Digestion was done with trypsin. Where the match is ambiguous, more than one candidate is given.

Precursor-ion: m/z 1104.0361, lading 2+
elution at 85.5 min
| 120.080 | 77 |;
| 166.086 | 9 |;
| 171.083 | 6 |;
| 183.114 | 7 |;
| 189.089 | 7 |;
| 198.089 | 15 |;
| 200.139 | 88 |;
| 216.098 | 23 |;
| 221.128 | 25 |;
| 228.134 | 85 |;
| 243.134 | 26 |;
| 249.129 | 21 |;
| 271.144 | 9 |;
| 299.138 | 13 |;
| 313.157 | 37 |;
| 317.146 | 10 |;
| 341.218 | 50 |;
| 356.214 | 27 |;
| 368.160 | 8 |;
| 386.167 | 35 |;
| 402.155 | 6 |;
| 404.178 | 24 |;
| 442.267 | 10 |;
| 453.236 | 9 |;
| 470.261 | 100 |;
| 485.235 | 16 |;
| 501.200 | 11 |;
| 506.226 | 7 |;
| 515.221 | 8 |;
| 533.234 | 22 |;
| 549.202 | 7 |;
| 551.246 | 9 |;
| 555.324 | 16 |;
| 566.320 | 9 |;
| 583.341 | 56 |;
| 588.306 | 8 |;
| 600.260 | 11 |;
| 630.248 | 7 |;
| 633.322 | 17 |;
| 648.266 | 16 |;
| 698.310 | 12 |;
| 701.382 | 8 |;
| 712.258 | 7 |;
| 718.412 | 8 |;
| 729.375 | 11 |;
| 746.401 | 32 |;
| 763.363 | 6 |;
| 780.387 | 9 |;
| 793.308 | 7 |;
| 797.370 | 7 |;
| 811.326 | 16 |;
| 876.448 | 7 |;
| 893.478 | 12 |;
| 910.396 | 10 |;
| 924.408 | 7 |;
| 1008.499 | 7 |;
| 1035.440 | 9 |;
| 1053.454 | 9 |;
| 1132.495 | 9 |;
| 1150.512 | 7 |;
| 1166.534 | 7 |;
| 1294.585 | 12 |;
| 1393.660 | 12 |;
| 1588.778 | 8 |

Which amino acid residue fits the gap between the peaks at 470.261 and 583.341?
The spacing of 113.080 matches leucine or isoleucine (L/I), whose residue mass is 113.084.

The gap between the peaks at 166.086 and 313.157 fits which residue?
The gap equals 147.071 and corresponds to phenylalanine (F), which has a residue mass of 147.068.

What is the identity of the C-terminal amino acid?
Phenylalanine (F).

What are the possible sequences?
NIIELYFDNGNVVSTNTFF
Confidence: 99%

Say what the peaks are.
470.261 b4, 200.139 a2, 228.134 b2, 120.080 immonium F, 583.341 b5, 341.218 b3, 313.157 y2, 746.401 b6, 243.134 IE internal, 404.178 STNT internal, 216.098 TN internal, 198.089 TN-H2O internal, 299.138 TNT-H2O internal, 893.478 b7, 698.310 y6-H2O, 729.375 b6-NH3, 317.146 TNT internal, 442.267 a4, 453.236 b4-NH3, 566.320 b5-NH3, 166.086 y1, 718.412 a6, 1008.499 b8, 876.448 b7-NH3, 189.089 ST internal

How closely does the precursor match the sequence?
The theoretical value, m/z 1104.0364, yields a relative error of -0.3 ppm.

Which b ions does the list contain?
b2, b3, b4, b5, b6, b7 and b8.

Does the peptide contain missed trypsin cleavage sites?
None were missed.